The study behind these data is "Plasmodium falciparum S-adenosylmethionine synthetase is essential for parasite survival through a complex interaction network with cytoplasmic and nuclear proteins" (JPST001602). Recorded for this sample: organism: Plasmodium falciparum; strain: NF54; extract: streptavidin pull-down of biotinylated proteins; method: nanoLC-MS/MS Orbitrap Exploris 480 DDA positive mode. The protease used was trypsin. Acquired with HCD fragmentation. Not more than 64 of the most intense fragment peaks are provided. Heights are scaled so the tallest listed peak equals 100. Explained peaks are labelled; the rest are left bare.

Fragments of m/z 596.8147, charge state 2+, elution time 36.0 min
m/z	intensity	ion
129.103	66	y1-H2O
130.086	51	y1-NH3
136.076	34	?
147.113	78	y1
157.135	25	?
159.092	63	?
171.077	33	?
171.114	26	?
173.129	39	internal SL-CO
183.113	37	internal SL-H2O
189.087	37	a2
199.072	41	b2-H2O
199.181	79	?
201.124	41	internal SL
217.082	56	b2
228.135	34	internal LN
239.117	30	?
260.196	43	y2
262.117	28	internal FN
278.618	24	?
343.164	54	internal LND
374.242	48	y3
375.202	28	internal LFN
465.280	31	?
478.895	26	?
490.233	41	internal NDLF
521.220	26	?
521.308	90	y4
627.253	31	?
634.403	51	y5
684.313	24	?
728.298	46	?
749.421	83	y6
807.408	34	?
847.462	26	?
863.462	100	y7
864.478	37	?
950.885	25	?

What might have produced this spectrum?
ESLNDLFNIK - 0.99

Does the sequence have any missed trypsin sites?
None.